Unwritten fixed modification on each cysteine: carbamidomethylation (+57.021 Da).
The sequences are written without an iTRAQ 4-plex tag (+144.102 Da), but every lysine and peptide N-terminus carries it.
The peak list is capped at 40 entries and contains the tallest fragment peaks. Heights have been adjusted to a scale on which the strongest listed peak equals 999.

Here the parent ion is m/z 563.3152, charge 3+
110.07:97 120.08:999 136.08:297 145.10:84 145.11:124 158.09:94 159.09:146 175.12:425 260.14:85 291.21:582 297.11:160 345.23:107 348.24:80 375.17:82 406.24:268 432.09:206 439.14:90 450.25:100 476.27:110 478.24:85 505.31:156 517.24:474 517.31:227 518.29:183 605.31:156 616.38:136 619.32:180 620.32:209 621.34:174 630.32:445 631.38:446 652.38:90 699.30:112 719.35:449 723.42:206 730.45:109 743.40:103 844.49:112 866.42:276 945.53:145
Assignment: DEQLLTNVLETLR
How sure: high, 99%
PTMs: only the fixed ones; Elemental formula: C70[13C]3H126N19[15N]O25; Calculated monoisotopic mass: 1686.9274 Da; Precursor error: -2.1 ppm; Explained intensity: 32%; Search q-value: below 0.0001; Source protein: Cleavage and polyadenylation specificity factor subunit 2 (Cpsf2, O35218); Residues: 216-228; Observed mass: 1686.924 Da
Annotation: 175.12 -> y(1), 518.29 -> y(4), 631.38 -> y(5), 730.45 -> y(6), 844.49 -> y(7), 945.53 -> y(8), 260.14 -> b(1), 517.24 -> b(3), 630.32 -> b(4), 743.40 -> b(5), 158.09 -> y(1)-17, 145.11 -> intact tag

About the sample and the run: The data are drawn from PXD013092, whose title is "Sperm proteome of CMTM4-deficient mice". Sampled organism(s): Mus musculus. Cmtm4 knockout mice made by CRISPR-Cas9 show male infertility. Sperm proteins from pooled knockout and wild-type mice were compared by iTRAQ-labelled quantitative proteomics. Protease for the digest: trypsin. The mass spectrometer was Q Exactive.